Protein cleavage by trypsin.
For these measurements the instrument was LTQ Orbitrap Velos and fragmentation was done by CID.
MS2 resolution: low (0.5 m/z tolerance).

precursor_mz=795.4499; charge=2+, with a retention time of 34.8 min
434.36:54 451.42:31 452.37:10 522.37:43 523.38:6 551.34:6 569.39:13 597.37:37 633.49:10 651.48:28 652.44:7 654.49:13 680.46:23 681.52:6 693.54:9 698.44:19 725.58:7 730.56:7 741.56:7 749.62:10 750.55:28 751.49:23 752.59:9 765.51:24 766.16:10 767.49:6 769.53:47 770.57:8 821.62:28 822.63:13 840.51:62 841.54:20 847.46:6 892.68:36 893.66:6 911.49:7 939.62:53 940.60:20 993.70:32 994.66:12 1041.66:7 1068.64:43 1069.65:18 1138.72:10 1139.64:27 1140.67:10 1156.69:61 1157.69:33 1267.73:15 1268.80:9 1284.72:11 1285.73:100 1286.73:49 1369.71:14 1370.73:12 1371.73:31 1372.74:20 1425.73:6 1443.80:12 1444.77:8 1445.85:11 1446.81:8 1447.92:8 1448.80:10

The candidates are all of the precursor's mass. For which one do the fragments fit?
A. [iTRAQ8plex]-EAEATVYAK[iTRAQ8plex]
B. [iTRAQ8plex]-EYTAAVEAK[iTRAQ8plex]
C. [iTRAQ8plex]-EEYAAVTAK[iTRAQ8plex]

B
Matching the b and y ions to the spectrum gives 6 for A, 16 for B and 6 for C.

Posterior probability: 0.99
Peak assignments:
  434.36 b1
  451.42 y1
  452.37 y1 iso1
  522.37 y2
  523.38 y2 iso1
  569.39 a2
  597.37 b2
  633.49 y3-H2O
  651.48 y3
  652.44 y3 iso1
  680.46 b3-H2O
  681.52 b3-H2O iso1
  698.44 b3
  741.56 a4
  750.55 y4
  769.53 b4
  770.57 b4 iso1
  821.62 y5
  822.63 y5 iso1
  840.51 b5
  841.54 b5 iso1
  892.68 y6
  893.66 y6 iso1
  939.62 b6
  940.60 b6 iso1
  993.70 y7
  994.66 y7 iso1
  1068.64 b7
  1069.65 b7 iso1
  1138.72 y8-H2O
  1139.64 b8
  1140.67 b8 iso1
  1156.69 y8
  1157.69 y8 iso1